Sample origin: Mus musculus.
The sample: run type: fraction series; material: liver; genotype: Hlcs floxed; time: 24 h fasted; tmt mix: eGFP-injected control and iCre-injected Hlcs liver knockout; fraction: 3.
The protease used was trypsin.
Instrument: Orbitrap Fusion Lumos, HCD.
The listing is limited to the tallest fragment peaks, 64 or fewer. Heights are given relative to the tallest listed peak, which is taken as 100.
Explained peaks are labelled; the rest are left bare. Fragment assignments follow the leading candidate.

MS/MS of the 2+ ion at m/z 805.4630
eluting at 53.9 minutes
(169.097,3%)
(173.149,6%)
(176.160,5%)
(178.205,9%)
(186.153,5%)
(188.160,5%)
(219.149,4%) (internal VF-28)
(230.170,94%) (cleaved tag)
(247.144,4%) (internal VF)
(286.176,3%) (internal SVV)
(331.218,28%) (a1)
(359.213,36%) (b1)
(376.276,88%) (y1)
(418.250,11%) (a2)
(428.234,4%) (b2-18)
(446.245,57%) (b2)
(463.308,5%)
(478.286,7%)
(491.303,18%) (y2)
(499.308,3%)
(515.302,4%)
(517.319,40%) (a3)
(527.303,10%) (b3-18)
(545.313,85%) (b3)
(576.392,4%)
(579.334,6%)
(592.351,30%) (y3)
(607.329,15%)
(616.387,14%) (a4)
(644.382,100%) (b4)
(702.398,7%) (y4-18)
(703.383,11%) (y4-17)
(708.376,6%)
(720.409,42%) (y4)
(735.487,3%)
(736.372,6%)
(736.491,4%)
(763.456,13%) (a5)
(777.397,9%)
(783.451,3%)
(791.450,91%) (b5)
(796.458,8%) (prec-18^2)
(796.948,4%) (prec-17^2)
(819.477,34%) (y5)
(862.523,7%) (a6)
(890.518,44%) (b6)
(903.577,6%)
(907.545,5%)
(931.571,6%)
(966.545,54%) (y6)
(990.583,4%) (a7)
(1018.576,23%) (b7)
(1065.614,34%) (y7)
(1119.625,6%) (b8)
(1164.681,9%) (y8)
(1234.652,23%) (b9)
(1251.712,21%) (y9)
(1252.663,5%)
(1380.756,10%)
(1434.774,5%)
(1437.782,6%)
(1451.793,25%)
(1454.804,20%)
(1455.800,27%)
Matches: {"(tmt)-ESVVFVQTDK(tmt)": "99%"}
Mass error: -0.9 ppm | Matched intensity: 83% | Backbone bonds with an ion: 9 of 9 | Neutral mass: 1608.911 Da | Order not fixed by the main ion series: none